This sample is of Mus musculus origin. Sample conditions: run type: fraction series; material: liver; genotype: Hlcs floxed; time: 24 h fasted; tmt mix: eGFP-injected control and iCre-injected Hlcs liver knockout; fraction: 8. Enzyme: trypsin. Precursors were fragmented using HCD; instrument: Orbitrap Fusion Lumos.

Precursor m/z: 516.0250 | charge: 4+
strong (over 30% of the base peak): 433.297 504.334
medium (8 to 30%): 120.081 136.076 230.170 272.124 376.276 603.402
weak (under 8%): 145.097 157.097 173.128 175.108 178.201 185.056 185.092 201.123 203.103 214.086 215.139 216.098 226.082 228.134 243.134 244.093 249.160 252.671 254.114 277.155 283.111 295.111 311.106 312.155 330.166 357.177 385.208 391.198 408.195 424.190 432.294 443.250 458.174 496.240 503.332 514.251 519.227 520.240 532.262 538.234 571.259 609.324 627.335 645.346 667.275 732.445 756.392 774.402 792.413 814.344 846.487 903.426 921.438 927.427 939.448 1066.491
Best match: TTSLELFM[+15.9949]YLNEVAGK[+229.1629]
Confidence: secure
Also possible: -
Modifications: oxidation on M8 and a TMT 6/10/11-plex tag on K16
Elemental formula: C90[13C]4H150N19[15N]O29S
Precursor error: +0.3 ppm
Explained intensity: 88%
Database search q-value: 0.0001
From protein: Argininosuccinate synthase (Ass1, P16460)
Position in protein: 245-260
Residues the ladder does not order: S3-E5, Y9-L10
Peaks accounted for: 376.276 y1; 433.297 y2; 504.334 y3; 252.671 y3++; 603.402 y4; 732.445 y5; 846.487 y6; 203.103 b2; 532.262 b5; 645.346 b6; 792.413 b7; 939.448 b8; 185.092 b2-H2O; 272.124 b3-H2O; 385.208 b4-H2O; 514.251 b5-H2O; 627.335 b6-H2O; 774.402 b7-H2O; 921.438 b8-H2O; 175.108 a2; 173.128 SL-CO internal; 201.123 SL internal; 215.139 LE-CO internal; 216.098 NE-CO internal; 226.082 NE-H2O internal; 228.134 LN internal; 243.134 LE internal; 244.093 NE internal; 249.160 YL-CO internal; 277.155 YL internal; 283.111 M[+15.9949]Y-CO internal; 295.111 FM[+15.9949] internal; 311.106 M[+15.9949]Y internal; 312.155 SLE-H2O internal; 330.166 SLE internal; 357.177 LNE internal; 391.198 YLN internal; 408.195 LFM[+15.9949] internal; 424.190 M[+15.9949]YL internal; 443.250 SLEL internal; 458.174 FM[+15.9949]Y internal; 520.240 YLNE internal; 538.234 M[+15.9949]YLN internal; 571.259 LFM[+15.9949]Y internal; 120.081 immonium F; 136.076 immonium Y; 230.170 cleaved tag